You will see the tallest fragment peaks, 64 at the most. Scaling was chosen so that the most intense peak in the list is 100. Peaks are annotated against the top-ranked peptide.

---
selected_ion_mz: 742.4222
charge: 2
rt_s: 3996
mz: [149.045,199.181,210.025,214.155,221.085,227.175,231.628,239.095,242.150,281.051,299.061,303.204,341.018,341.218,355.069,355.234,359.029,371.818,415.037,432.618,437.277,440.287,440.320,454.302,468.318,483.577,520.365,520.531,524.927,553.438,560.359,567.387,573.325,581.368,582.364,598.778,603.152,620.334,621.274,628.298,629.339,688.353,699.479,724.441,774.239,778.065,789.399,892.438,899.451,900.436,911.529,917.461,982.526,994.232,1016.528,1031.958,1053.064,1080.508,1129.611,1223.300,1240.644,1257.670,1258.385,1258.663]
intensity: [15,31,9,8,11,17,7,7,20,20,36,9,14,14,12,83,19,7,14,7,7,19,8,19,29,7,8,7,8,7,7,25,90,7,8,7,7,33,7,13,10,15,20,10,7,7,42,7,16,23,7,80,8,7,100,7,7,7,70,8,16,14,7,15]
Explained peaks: y5 573.325, y6 +D 688.353, y7 +T 789.399, y8 +Q 917.461, y9 +V 1016.528, y10 +L 1129.611, y11 +Q 1257.670, y11(2+) 629.339, b2 +IL 227.175, b3 +Q 355.234, b4 +L 468.318, b5 +V 567.387, b8 +QTD 911.529, y8-18 899.451, y8-17 900.436, y11-17 1240.644, y11-18(2+) 620.334, a2 199.181, internal LQ-28 214.155, internal LQ 242.150, internal QLV 341.218, internal LQLV 454.302, y11 iso1 1258.663
Ranked matches:
1. ILQLVQTDPSLEK: very high, 99%
Modifications: none; Elemental formula: C66H114N16O22; Theoretical neutral mass: 1482.8294 Da; Explained intensity: 65%; Protein: Tryptophan synthase alpha chain (trpA, Q3ZZ10); Residues whose order the peaks leave open: P9-K13

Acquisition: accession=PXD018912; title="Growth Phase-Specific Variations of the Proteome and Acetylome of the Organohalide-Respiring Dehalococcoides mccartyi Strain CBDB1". The sample is from Dehalococcoides mccartyi CBDB1. Recorded for this sample: strain: CBDB1; material: cells; medium: carbonate-buffered synthetic medium with acetate, hydrogen and 1,2,3-trichlorobenzene. The protease used was trypsin.